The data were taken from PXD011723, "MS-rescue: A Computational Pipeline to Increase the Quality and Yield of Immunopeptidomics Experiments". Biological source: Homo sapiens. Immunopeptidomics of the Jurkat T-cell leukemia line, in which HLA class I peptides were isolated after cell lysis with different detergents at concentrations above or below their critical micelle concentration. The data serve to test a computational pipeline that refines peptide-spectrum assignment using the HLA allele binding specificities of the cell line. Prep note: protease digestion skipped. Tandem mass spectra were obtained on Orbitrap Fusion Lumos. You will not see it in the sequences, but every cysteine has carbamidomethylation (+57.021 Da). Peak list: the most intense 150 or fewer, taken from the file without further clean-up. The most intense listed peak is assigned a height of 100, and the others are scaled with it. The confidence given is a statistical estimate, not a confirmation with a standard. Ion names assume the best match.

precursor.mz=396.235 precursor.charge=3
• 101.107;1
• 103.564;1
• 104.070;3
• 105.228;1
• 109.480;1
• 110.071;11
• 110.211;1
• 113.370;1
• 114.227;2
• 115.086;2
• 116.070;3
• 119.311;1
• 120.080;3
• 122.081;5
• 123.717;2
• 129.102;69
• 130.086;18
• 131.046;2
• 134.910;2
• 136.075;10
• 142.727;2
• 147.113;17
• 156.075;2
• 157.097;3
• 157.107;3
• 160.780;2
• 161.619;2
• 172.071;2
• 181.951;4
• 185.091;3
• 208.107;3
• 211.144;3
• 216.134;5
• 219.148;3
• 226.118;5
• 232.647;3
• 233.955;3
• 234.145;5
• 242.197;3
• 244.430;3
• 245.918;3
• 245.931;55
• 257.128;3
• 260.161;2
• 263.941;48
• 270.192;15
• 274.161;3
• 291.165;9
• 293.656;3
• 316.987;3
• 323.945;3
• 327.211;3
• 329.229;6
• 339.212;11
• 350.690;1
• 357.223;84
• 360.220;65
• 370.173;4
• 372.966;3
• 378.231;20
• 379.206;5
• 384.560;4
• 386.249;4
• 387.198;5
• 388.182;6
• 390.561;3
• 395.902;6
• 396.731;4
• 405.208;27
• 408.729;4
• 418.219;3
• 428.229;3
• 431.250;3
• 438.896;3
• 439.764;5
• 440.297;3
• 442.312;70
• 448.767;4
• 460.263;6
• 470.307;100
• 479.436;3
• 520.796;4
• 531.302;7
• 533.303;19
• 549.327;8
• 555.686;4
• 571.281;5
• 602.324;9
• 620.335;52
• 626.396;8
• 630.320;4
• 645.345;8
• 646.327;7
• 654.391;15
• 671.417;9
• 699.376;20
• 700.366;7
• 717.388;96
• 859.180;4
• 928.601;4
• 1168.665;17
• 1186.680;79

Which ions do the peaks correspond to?
101.107 is imm(K), 129.102 is y1-H2O, 130.086 is y1-NH3, 147.113 is y1, 157.097 is int. PS-CO, 172.071 is int. NG, 185.091 is int. PS, 211.144 is int. LP, 216.134 is y2-H2O, 234.145 is y2, 242.197 is a2, 270.192 is b2, 291.165 is y3, 329.229 is a3, 339.212 is b3-H2O, 357.223 is b3, 387.198 is y4-H2O, 388.182 is y4-NH3, 390.561 is p-NH3³⁺, 405.208 is y4, 439.764 is b8-H2O²⁺, 442.312 is a4, 448.767 is b8²⁺, 470.307 is b4, 520.796 is b10²⁺, 533.303 is y5, 571.281 is int. PSKNGS, 602.324 is y6-H2O, 620.335 is y6, 626.396 is a6, 654.391 is b6, 699.376 is y7-H2O, 700.366 is y7-NH3, 717.388 is y7, 1186.680 is p

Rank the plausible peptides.
RLSLPSKNGSK
Conf.: 0.99
Alternative assignments: n/a

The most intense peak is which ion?
m/z 470.307 is b4: the first 4 residues (RLSL), charge 1+.

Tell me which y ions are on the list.
y1, y2, y3, y4, y5, y6 and y7.